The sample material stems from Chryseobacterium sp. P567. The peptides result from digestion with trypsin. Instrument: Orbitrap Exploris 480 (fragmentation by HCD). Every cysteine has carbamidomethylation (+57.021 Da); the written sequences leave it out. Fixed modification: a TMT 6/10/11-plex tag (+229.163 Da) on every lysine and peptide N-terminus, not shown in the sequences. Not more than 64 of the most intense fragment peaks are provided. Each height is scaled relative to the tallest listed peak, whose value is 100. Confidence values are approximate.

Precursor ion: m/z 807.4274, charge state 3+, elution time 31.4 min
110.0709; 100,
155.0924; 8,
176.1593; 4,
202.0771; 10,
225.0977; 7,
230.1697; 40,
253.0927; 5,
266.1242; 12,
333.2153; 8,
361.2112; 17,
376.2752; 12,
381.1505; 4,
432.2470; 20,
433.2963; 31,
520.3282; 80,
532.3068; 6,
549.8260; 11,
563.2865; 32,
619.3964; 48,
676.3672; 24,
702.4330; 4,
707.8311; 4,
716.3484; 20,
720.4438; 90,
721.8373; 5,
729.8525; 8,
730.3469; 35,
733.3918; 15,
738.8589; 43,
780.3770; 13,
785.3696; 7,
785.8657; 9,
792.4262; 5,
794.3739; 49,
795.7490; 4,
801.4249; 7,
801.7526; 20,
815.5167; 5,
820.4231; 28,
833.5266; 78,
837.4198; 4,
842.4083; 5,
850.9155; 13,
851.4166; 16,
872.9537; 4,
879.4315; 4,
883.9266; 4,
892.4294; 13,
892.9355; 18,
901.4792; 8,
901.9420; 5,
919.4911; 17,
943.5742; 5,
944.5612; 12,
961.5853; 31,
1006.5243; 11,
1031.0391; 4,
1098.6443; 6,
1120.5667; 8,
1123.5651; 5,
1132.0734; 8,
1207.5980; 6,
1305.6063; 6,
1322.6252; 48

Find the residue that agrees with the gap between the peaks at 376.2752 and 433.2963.
The spacing comes out at 57.0211. That corresponds to glycine (G), residue mass 57.0215.

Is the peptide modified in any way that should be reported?
No modification to report.

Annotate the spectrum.
376.2752 y_1 | 433.2963 y_2 | 520.3282 y_3 | 619.3964 y_4 | 720.4438 y_5 | 833.5266 y_6 | 961.5853 y_7 | 1098.6443 y_8 | 549.8260 y_8++ | 872.9537 y_15++ | 361.2112 b_1 | 432.2470 b_2 | 563.2865 b_3 | 676.3672 b_4 | 733.3918 b_5 | 820.4231 b_6 | 919.4911 b_7 | 1006.5243 b_8 | 1120.5667 b_9 | 1207.5980 b_10 | 1322.6252 b_11 | 730.3469 b_12++ | 794.3739 b_13++ | 850.9155 b_14++ | 702.4330 y_5-H2O | 815.5167 y_6-H2O | 943.5742 y_7-H2O | 944.5612 y_7-NH3 | 901.4792 b_7-H2O | 1305.6063 b_11-NH3 | 721.8373 b_12-NH3++ | 785.3696 b_13-H2O++ | 785.8657 b_13-NH3++ | 842.4083 b_14-NH3++ | 892.4294 b_15-H2O++ | 892.9355 b_15-NH3++ | 333.2153 a_1 | 792.4262 a_6 | 801.4249 parent-H2O+++ | 801.7526 parent-NH3+++ | 225.0977 internal-DH-CO | 253.0927 internal-DH | 266.1242 internal-HQ | 381.1505 internal-DHQ | 110.0709 Imm-H | 230.1697 whole tag | 851.4166 b_14++ iso1

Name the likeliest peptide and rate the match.
  MAMIGSVSNSDHQLTVSGK, probability 0.99

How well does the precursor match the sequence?
m/z (calc) = 807.4274; error = -0.1 ppm.

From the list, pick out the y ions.
y1, y2, y3, y4, y5, y6, y7, y8 and y15.

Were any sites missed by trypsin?
The peptide contains none.